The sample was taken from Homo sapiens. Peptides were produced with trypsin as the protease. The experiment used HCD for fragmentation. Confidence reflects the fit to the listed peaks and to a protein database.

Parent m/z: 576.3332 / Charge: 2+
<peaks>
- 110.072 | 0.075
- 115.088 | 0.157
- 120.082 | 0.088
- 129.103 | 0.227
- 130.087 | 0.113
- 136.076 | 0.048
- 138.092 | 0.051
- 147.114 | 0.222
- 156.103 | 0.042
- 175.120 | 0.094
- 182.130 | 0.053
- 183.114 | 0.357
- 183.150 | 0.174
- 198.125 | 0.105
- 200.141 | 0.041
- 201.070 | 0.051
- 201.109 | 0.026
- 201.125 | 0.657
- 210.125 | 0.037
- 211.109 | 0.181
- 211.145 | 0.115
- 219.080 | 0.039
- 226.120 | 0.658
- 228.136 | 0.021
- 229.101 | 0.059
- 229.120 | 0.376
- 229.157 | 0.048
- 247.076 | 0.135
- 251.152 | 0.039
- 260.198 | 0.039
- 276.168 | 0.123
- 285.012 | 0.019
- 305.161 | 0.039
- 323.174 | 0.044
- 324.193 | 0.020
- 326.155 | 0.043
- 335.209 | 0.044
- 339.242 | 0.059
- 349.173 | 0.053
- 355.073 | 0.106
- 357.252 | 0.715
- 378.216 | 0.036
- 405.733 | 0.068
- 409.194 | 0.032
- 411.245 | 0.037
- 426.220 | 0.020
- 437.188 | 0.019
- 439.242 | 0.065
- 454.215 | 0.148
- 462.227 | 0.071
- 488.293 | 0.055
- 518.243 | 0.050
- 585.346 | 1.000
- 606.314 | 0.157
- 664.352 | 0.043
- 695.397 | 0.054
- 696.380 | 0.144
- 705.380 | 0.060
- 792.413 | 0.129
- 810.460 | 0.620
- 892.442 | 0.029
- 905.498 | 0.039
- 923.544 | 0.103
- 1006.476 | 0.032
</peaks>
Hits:
* Q[+0.9840]VLPQPMPIK [0.98]
Modified residues: deamidation on Q1
Elemental formula: C53H90N12O14S
Mass error: +8.5 ppm
Matched intensity: 71%
Source protein: Rabphilin-3A (RPH3A, Q9Y2J0)
Taxon: Homo sapiens
Measured neutral mass: 1150.652 Da
Residues the ladder does not order: Q1-V2, P4-Q5
Ion assignments:
m/z 147.11: y1
m/z 260.20: y2
m/z 357.25: y3
m/z 488.29: y4
m/z 585.35: y5
m/z 810.46: y7
m/z 405.73: y7^2
m/z 923.54: y8
m/z 229.12: b2
m/z 129.10: y1-18
m/z 130.09: y1-17
m/z 339.24: y3-18
m/z 696.38: y6-17
m/z 211.11: b2-18
m/z 324.19: b3-18
m/z 201.13: a2
m/z 183.15: int LP-28
m/z 198.13: int PQ-28
m/z 201.11: int PM-28
m/z 211.15: int LP
m/z 226.12: int PQ
m/z 229.10: int PM
m/z 323.17: int PQP
m/z 326.16: int PMP
m/z 439.24: int PMPI
m/z 454.22: int PQPM
m/z 664.35: int PQPMPI